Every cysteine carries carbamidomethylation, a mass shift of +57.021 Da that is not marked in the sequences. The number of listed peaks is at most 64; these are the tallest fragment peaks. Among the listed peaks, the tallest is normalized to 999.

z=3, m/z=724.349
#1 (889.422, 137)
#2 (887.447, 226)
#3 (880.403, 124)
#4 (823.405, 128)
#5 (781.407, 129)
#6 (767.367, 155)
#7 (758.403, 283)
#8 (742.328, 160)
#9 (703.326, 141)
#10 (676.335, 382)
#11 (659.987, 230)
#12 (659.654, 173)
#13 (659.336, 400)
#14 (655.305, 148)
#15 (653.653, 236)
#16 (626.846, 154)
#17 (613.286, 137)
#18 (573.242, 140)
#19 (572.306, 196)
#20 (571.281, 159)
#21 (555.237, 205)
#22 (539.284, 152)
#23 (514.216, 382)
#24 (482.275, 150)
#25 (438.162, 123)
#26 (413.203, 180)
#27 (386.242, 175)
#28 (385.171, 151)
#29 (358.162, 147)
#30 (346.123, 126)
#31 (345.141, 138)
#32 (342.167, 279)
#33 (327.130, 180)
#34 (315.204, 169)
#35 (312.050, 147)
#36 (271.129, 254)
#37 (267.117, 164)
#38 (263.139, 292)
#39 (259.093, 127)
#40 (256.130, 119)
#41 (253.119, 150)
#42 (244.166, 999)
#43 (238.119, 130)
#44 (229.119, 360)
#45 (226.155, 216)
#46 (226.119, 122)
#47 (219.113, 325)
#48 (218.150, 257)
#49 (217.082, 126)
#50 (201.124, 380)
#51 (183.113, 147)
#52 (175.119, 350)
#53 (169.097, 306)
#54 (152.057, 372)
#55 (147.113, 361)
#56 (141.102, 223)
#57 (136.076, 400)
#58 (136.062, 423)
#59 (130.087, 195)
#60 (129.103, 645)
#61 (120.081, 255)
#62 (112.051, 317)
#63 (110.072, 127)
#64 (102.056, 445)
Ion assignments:
m/z 102.056: imm. E
m/z 129.103: y1-H2O
m/z 130.087: y1-NH3
m/z 147.113: y1
m/z 201.124: a2
m/z 226.155: y2-H2O
m/z 229.119: b2
m/z 238.119: internal-PAS-H2O
m/z 244.166: y2
m/z 256.130: internal-PAS
m/z 315.204: y3
m/z 327.130: internal-ENT-H2O
m/z 345.141: internal-ENT
m/z 346.123: internal-SEE
m/z 358.162: b3
m/z 385.171: internal-PASE
m/z 386.242: y4
m/z 514.216: internal-PASEE
m/z 555.237: b5-H2O
m/z 572.306: y6
m/z 613.286: internal-PASEEV
m/z 659.336: y7
m/z 758.403: y8
m/z 887.447: y9
Possible peptides: {"VEENTVPASEEVEVSADAAPK": 0.99}
Mods: none
Formula: C91H147N23O38
Calculated mass: 2170.0277 Da
Bond coverage: 10 of 20
Protein: 40S ribosomal protein S12 (NCU06432, Q7RV74)
Position in protein: 4-24
Organism: Neurospora crassa
Observed mass: 2170.025 Da
Peptide ends: one end was not made by the enzyme
Stretches of unproven order: V1-E2, N4-V12, A16-D17

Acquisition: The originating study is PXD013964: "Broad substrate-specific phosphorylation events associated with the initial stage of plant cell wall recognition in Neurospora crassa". Organism(s): Neurospora crassa. Sample details: strain: FGSC 2489; genotype: wild type; medium: Vogel's salts, pre-grown on 2% sucrose; treatment: D-xylose; dose: 2 mM; time: 2 minute; extract: IMAC phosphopeptide enrichment. The proteins had been digested by trypsin. Spectra from Q Exactive.